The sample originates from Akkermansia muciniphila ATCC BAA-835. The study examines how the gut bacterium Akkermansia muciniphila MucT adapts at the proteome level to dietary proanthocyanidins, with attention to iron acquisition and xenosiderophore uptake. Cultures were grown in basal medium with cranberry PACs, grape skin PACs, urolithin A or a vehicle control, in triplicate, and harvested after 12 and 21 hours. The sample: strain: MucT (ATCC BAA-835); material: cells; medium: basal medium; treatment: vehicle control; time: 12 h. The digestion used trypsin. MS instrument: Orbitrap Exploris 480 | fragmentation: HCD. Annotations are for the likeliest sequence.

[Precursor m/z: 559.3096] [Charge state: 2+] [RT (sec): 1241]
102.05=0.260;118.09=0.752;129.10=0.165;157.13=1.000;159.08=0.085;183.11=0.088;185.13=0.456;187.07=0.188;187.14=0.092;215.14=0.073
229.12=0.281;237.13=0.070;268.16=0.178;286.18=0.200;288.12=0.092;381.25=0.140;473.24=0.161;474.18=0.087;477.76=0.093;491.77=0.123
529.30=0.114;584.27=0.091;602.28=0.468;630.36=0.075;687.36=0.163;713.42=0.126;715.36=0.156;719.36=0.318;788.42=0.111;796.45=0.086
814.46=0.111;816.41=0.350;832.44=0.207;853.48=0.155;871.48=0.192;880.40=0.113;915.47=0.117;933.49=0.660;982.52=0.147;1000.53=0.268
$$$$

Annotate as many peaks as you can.
118.09 -> y(1) +V | 719.36 -> y(7) | 832.44 -> y(8) +I | 933.49 -> y(9) +T | 185.13 -> b(2) +AL | 286.18 -> b(3) +T | 713.42 -> b(7) | 814.46 -> b(8) +T | 871.48 -> b(9) +G | 1000.53 -> b(10) +E | 229.12 -> y(2)-H2O | 915.47 -> y(9)-H2O | 268.16 -> b(3)-H2O | 381.25 -> b(4)-H2O | 796.45 -> b(8)-H2O | 853.48 -> b(9)-H2O | 982.52 -> b(10)-H2O | 491.77 -> b(10)-H2O 2+ | 157.13 -> a(2) | 159.08 -> internal TG | 187.07 -> internal GE | 187.14 -> internal LT-CO | 215.14 -> internal LT | 288.12 -> internal GET | 102.05 -> imm(E)

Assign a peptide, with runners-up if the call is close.
* ALTIKGETGEV | confident

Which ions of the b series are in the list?
b2, b3, b7, b8, b9 and b10.

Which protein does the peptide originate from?
Large ribosomal subunit protein uL29 (rpmC, B2UMT1), residues 57 to 67.

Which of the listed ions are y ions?
y1, y7, y8 and y9.